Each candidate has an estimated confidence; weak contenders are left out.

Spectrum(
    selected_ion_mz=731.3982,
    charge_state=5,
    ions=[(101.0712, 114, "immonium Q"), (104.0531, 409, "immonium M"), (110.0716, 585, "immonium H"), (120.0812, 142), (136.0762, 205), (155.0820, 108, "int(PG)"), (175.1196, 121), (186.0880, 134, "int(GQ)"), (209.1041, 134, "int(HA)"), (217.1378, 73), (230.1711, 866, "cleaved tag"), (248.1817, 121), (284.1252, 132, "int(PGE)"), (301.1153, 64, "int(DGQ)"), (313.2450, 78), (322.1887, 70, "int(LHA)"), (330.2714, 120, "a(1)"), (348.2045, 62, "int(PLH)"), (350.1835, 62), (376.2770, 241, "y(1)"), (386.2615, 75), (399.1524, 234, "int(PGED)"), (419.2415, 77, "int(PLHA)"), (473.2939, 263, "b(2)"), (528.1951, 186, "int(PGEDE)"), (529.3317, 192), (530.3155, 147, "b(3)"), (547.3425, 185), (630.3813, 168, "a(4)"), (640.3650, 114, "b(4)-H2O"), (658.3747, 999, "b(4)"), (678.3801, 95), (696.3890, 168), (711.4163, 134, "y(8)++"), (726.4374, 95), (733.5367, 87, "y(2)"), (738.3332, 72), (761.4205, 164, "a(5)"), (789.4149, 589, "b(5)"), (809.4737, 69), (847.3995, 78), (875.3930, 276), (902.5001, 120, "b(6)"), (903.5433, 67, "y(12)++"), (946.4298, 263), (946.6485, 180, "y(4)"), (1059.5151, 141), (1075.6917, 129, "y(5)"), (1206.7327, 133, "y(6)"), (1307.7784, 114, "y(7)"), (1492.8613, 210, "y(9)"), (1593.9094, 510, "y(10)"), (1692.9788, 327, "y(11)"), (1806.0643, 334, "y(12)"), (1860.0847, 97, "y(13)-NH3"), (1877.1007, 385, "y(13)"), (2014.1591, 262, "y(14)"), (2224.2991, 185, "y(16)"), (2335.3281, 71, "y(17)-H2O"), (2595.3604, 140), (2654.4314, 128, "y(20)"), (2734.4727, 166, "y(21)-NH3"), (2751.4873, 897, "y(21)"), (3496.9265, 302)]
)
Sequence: K(tmt)DGQMLPGEDEPLHALVTANTMENVK(tmt)K(tmt)
Confidence: 90%
Other possibilities: (tmt)-KDGQMLPGEDEPLHALVTANTMENVK(tmt)K(tmt), probability 10%
Mods: a TMT 6/10/11-plex tag on K1, a TMT 6/10/11-plex tag on K26 and a TMT 6/10/11-plex tag on K27
Molecular formula: C150[13C]12H269N38[15N]3O49S2
Cleavages seen: 20 of 26
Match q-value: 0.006
Order not shown by the fragments: K1-D2, G8-E11, P12-L13, N24-V25

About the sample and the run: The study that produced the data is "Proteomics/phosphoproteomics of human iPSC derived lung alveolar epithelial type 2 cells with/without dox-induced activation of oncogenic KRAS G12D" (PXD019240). This one is from Homo sapiens. Recorded for this sample: strain: iPSC line with NKX2-1 GFP and SFTPC tdTomato reporters; material: iPSC-derived alveolar epithelial type 2 cells; genotype: doxycycline-inducible KRAS G12D in AAVS1; extract: whole proteome; tmt mix: doxycycline vs vehicle. The digest was prepared with trypsin. For these measurements the instrument was Q Exactive HF-X. Processing: isotope clusters collapsed and converted to charge 1; other peaks left as measured.